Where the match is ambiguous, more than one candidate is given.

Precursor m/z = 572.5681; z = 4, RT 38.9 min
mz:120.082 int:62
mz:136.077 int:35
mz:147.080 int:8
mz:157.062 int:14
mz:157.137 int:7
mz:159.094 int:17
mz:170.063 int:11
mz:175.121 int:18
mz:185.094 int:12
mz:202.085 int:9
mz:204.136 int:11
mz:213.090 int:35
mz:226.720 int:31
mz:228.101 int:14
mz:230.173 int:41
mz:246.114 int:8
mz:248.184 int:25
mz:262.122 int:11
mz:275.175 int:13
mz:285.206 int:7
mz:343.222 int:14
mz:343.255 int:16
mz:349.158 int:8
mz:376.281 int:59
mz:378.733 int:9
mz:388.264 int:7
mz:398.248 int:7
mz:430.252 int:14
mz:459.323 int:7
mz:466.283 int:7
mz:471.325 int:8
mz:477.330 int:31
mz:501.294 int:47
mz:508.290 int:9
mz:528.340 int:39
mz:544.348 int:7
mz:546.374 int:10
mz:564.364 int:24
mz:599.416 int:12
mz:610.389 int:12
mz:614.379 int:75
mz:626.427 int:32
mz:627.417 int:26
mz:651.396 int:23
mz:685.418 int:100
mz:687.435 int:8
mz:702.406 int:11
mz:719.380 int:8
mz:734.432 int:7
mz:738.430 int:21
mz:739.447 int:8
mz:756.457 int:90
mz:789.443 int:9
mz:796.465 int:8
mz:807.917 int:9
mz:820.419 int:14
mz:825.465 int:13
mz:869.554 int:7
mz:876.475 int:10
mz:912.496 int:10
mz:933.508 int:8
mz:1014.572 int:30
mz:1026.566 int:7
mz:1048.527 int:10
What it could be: {"[+229.1629]-AEALAALSSAFNSSSSSTK[+229.1629]": "high, 99%"}
Molecular formula: C92[13C]8H165N23[15N]2O35
Calculated monoisotopic mass: 2286.2109 Da
Precursor neutral mass: 2286.243 Da
Order taken from the database: A1-E2, L7-N12
Ions assigned:
120.082 → immonium F
202.085 → internal NS
228.101 → internal SSA-H2O
230.173 → intact tag
246.114 → internal SSA
262.122 → internal FN
349.158 → internal FNS
376.281 → y1
430.252 → b2
459.323 → y2-H2O
477.330 → y2
501.294 → b3
564.364 → y3
614.379 → b4
651.396 → y4
685.418 → b5
738.430 → y5
756.457 → b6
825.465 → y6
912.496 → y7

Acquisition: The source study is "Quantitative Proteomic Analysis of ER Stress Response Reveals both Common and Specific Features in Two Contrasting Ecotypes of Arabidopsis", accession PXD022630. The sample originates from Arabidopsis thaliana. enzyme=trypsin. These are HCD spectra acquired on Q Exactive.